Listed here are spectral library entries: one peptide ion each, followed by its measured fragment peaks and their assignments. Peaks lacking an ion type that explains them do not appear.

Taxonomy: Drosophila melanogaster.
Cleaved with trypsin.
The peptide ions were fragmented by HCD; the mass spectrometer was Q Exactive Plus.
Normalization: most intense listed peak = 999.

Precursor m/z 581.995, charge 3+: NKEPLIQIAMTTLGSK
808.42;999 = y(8)
737.39;671 = y(7)
921.51;551 = y(9)
823.47;511 = b(7)
606.35;380 = y(6)
695.41;380 = b(6)
412.24;297 = b(7)++
505.30;161 = y(5)
291.17;160 = y(3)
1049.57;154 = y(10)
747.41;150 = b(14)-NH3++
516.28;145 = y(10)-H2O++
129.10;141 = y(1)-H2O
242.15;136 = internal IQ
372.19;129 = b(3)
468.78;117 = b(8)++
348.21;115 = b(6)++
1032.54;113 = y(10)-NH3
404.25;112 = y(4)
147.11;104 = y(1)
185.13;104 = internal IA
806.44;94 = b(7)-NH3
564.31;86 = b(5)-H2O
677.40;80 = b(6)-H2O
130.09;77 = y(1)-NH3
211.14;71 = internal PL
243.14;71 = b(2)
226.12;69 = b(2)-NH3
214.15;64 = internal IQ-CO
790.41;64 = y(8)-H2O
469.24;60 = b(4)
805.46;59 = b(7)-H2O
452.29;59 = internal PLIQ
183.15;55 = internal PL-CO
157.13;52 = internal IA-CO
936.55;52 = b(8)
565.30;49 = b(5)-NH3
234.15;48 = y(2)
354.18;47 = b(3)-H2O
395.71;44 = y(8)-H2O++
403.72;42 = b(7)-NH3++
678.39;41 = b(6)-NH3
719.38;41 = y(7)-H2O
903.50;39 = y(9)-H2O
324.23;38 = internal PLI
1007.59;31 = b(9)
Certainty: 0.99

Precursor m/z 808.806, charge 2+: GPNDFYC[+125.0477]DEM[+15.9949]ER
1086.39;999 = y(7)
923.32;721 = y(6)
384.15;471 = b(4)
1022.39;396 = y(7)-CH4SO
1233.46;369 = y(8)
127.09;327 = a(2)
1348.48;258 = y(9)
503.23;223 = a(5)
155.08;220 = b(2)
859.33;217 = y(6)-CH4SO
695.27;213 = y(5)
514.19;213 = b(5)-NH3
367.13;203 = b(4)-NH3
1462.53;196 = y(10)
531.22;186 = b(5)
327.13;184 = internal PND
269.12;156 = b(3)
800.29;151 = precursor-NH3++
580.24;150 = y(4)
1169.46;142 = y(8)-CH4SO
175.12;139 = y(1)
780.29;121 = y(11)++
776.80;117 = precursor-CH4SO++
212.10;114 = internal PN
1284.48;102 = y(9)-CH4SO
694.28;87 = b(6)
799.80;85 = precursor-H2O++
451.20;80 = y(3)
1398.53;79 = y(10)-CH4SO
120.08;79 = imm. F
304.16;64 = y(2)
366.14;63 = b(4)-H2O
136.08;58 = imm. Y
677.26;58 = b(6)-NH3
631.27;55 = y(5)-CH4SO
252.10;54 = b(3)-NH3
516.24;53 = y(4)-CH4SO
666.29;51 = a(6)
241.13;46 = a(3)
905.32;45 = b(7)-NH3
230.08;43 = internal ND
377.14;42 = internal NDF
748.30;42 = y(11)-CH4SO++
513.21;40 = b(5)-H2O
387.20;28 = y(3)-CH4SO
1069.38;25 = y(7)-H2O isotope
676.27;22 = b(6)-H2O
184.11;22 = internal PN-CO
474.20;22 = internal PNDF
562.23;21 = y(4)-H2O
1068.38;20 = y(7)-H2O
251.11;20 = b(3)-H2O
1330.47;18 = y(9)-H2O
434.17;18 = y(3)-NH3
1445.51;16 = y(10)-NH3
Certainty: 0.99